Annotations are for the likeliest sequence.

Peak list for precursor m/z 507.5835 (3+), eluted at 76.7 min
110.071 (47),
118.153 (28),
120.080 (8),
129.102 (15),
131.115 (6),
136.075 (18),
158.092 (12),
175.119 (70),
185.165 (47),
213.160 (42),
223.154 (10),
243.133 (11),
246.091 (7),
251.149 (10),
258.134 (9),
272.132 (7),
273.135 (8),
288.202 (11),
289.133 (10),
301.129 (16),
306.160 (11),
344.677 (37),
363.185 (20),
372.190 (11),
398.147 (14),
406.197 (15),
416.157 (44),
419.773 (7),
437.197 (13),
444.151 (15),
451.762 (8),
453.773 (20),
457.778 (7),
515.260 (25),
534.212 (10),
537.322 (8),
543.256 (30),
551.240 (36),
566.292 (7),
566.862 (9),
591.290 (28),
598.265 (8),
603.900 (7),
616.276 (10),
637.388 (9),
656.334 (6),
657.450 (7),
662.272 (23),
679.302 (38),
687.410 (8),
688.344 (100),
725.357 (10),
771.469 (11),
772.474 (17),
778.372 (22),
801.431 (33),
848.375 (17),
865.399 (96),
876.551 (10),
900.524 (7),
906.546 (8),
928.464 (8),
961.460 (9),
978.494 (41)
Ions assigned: none made
Candidate: unknown
Precursor neutral mass: 1519.729 Da

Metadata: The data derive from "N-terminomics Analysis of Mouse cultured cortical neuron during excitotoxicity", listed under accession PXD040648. Species of origin: Mus musculus. Sample conditions: strain: C57BL/6; material: primary cortical neurons (embryonic, 7 days in vitro); medium: neurobasal medium with B27; extract: N-terminal peptide enrichment (TAILS); fraction: fraction 2. Digestion protease: trypsin. Fragmentation by HCD; spectra measured on LTQ Orbitrap.